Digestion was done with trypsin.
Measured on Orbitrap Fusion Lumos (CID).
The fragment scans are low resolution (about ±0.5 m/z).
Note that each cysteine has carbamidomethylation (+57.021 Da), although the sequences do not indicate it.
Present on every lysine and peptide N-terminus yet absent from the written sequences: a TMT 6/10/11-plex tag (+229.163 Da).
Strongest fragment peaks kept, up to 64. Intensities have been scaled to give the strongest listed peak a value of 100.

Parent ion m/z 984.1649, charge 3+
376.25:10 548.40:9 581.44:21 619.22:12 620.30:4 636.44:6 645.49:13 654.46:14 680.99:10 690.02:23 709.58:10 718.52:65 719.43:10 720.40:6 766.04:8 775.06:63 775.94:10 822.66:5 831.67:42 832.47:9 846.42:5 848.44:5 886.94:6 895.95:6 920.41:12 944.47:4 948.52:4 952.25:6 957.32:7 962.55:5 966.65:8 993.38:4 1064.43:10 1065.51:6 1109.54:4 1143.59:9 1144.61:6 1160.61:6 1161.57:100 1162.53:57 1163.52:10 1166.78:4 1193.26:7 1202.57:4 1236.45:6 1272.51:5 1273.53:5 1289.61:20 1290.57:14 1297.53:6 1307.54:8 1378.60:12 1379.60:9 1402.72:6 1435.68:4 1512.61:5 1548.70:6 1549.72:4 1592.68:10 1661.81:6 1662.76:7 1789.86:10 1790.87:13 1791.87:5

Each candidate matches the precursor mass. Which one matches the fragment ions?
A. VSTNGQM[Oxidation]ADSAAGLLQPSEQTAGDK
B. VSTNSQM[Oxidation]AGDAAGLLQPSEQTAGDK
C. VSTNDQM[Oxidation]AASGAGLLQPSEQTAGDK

Pick B, VSTNSQM[Oxidation]AGDAAGLLQPSEQTAGDK. Count the b and y ions that match: 20 for A, 24 for B and 20 for C.

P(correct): 0.99
Fragment ions:
376.25  y1
548.40  y3
581.44  y9 2+
619.22  y4
620.30  y4 isotope
645.49  y10 2+
654.46  b11 2+
680.99  b12-H2O 2+
690.02  b12 2+
709.58  b13-H2O 2+
718.52  b13 2+
766.04  b14-H2O 2+
775.06  b14 2+
831.67  b15 2+
846.42  b6
848.44  y6
895.95  b16 2+
993.38  b7
1064.43  y8 or b8
1143.59  y9-H2O
1160.61  y21 2+
1161.57  y9
1162.53  y9 isotope
1166.78  b21 2+
1193.26  b22-H2O 2+
1202.57  b22 2+
1236.45  b10
1272.51  y10-NH3
1273.53  y10-NH3 isotope
1289.61  y10
1307.54  b11
1378.60  b12
1379.60  b12 isotope
1402.72  y11
1435.68  b13
1548.70  b14
1549.72  b14 isotope
1661.81  b15
1662.76  b15 isotope
1789.86  b16
1790.87  b16 isotope